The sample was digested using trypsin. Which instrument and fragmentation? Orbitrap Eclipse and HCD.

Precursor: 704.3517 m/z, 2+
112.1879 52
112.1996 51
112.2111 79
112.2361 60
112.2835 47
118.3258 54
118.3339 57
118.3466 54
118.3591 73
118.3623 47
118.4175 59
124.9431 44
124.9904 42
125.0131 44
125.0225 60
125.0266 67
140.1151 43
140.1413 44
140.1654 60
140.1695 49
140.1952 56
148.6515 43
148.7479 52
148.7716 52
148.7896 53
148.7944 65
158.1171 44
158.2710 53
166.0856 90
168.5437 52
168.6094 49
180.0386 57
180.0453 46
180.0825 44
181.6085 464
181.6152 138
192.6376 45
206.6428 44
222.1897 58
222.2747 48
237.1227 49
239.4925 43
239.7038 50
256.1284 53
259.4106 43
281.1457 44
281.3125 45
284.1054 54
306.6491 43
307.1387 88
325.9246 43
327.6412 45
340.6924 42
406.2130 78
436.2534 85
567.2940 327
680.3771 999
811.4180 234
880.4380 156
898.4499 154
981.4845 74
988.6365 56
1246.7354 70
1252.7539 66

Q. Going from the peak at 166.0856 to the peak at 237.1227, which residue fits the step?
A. Observed 71.0371, residue mass 71.0371, matched to alanine (A).

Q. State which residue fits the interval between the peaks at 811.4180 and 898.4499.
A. Subtraction gives 87.0319, which matches the residue mass of serine (S) (87.0320).

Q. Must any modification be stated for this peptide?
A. Yes. What should be reported: a TMTpro tag on the N-terminus.

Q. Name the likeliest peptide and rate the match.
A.
- (tmtpro)-MMLMSTATAF - 99%

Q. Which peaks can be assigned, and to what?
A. [(166.0856, "y1"), (237.1227, "y2"), (436.2534, "b1"), (567.2940, "b2"), (680.3771, "b3"), (811.4180, "b4"), (898.4499, "b5"), (880.4380, "b5-H2O"), (981.4845, "b6-H2O")]

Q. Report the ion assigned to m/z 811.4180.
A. The peak at m/z 811.4180 is assigned to b4, which represents the first 4 residues (MMLM), charge 1+.

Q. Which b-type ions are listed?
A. b1, b2, b3, b4 and b5.

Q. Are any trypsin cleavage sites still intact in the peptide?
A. No, none.

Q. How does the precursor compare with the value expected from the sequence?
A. m/z calculated: 704.3539. Resulting error: -3.1 ppm.